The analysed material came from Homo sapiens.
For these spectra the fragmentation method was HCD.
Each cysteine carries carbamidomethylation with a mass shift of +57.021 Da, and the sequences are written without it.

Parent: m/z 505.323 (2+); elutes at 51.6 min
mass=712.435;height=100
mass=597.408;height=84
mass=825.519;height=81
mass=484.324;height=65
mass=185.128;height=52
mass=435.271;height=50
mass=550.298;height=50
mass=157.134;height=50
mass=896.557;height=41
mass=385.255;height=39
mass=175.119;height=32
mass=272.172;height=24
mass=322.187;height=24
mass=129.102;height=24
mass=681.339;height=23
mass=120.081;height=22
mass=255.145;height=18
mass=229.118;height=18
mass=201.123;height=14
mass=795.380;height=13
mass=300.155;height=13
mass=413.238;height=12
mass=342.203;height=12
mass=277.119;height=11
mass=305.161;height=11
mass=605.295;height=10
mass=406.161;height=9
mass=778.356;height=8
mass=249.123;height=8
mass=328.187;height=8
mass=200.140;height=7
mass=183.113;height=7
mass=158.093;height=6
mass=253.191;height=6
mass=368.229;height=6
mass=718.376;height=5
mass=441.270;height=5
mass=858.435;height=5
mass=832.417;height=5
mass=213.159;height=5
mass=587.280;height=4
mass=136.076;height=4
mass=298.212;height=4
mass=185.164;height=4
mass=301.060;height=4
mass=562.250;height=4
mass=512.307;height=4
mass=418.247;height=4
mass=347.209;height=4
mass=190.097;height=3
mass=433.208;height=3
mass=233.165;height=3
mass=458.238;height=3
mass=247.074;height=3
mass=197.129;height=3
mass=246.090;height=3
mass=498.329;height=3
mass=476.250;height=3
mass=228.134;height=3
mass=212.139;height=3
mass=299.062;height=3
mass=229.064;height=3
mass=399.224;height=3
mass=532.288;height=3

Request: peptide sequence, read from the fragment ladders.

The precursor ion at m/z 505.323 carries charge 2+, so its neutral mass is 1008.631 Da.

y ions in order from the C-terminus, measured from water plus a proton (19.018):
y1 175.119: +156.101 = R
y2 272.172: +97.053 = P
y3 385.255: +113.083 = L/I
y4 484.324: +99.069 = V
y5 597.408: +113.084 = L/I
y6 712.435: +115.027 = D
y7 825.519: +113.084 = L/I
y8 896.557: +71.038 = A
Spacing between the final y ion and MH+: 113.08 = L/I

b ions, from the N-terminus, starting at a proton (1.007):
b2 185.128: +184.121 = a gap consistent with A + L/I
b3 298.212: +113.084 = L/I
b4 413.238: +115.026 = D

The match is LALDLVLPR (calculated mass 1008.633 Da). These steps cannot tell L from I.

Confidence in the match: 0.99
Peak labels:
  712.435 y6
  597.408 y5
  825.519 y7
  484.324 y4
  185.128 b2
  157.134 a2
  896.557 y8
  385.255 y3
  175.119 y1
  272.172 y2
  255.145 y2-NH3
  229.118 internal LD
  201.123 internal LD-CO
  300.155 internal ALD
  413.238 b4
  342.203 internal LDL
  328.187 internal DLV
  158.093 y1-NH3
  368.229 y3-NH3
  441.270 internal LDLV
  213.159 internal LV
  298.212 b3
  185.164 internal LV-CO